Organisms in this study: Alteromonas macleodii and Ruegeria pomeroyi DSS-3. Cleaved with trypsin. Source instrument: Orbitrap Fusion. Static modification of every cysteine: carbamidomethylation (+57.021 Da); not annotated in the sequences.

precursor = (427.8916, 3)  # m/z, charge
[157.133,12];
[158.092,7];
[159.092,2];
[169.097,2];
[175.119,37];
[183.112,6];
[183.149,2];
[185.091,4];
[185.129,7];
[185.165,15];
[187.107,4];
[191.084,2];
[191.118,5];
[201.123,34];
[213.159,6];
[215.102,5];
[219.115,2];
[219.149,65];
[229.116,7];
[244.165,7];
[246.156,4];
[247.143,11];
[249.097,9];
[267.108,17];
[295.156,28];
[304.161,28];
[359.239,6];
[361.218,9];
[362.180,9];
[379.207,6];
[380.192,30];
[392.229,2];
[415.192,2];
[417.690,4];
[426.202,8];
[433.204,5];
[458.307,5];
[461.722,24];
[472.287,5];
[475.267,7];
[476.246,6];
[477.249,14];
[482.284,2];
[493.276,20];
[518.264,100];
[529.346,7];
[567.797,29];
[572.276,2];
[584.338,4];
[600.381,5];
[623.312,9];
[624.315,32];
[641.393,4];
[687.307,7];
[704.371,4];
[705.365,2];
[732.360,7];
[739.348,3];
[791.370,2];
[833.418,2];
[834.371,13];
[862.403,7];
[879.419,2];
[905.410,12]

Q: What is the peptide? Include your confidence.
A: FVLAFDREER
Conf.: 0.99

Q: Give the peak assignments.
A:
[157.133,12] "internal LA-CO";
[158.092,7] "y1-NH3";
[159.092,2] "n/a";
[169.097,2] "n/a";
[175.119,37] "y1";
[183.112,6] "n/a";
[183.149,2] "n/a";
[185.091,4] "n/a";
[185.129,7] "internal LA";
[185.165,15] "internal VL-CO";
[187.107,4] "n/a";
[191.084,2] "n/a";
[191.118,5] "n/a";
[201.123,34] "n/a";
[213.159,6] "internal VL";
[215.102,5] "n/a";
[219.115,2] "n/a";
[219.149,65] "a2";
[229.116,7] "n/a";
[244.165,7] "n/a";
[246.156,4] "n/a";
[247.143,11] "b2";
[249.097,9] "n/a";
[267.108,17] "n/a";
[295.156,28] "y4^2";
[304.161,28] "y2";
[359.239,6] "n/a";
[361.218,9] "n/a";
[362.180,9] "n/a";
[379.207,6] "n/a";
[380.192,30] "n/a";
[392.229,2] "n/a";
[415.192,2] "y3-H2O";
[417.690,4] "y6-NH3^2";
[426.202,8] "y6^2";
[433.204,5] "y3";
[458.307,5] "n/a";
[461.722,24] "y7^2";
[472.287,5] "n/a";
[475.267,7] "n/a";
[476.246,6] "n/a";
[477.249,14] "n/a";
[482.284,2] "n/a";
[493.276,20] "n/a";
[518.264,100] "y8^2";
[529.346,7] "n/a";
[567.797,29] "y9^2";
[572.276,2] "y4-NH3";
[584.338,4] "n/a";
[600.381,5] "n/a";
[623.312,9] "n/a";
[624.315,32] "n/a";
[641.393,4] "n/a";
[687.307,7] "y5-NH3";
[704.371,4] "n/a";
[705.365,2] "n/a";
[732.360,7] "n/a";
[739.348,3] "n/a";
[791.370,2] "n/a";
[833.418,2] "n/a";
[834.371,13] "y6-NH3";
[862.403,7] "n/a";
[879.419,2] "n/a";
[905.410,12] "y7-NH3"

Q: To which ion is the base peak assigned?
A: m/z 518.264, ion y8^2, the last 8 residues (LAFDREER), charge 2+.

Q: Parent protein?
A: Uncharacterized protein (SPO0951, Q5LUV1, Ruegeria pomeroyi), residues 61 to 70.

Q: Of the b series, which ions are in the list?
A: b2.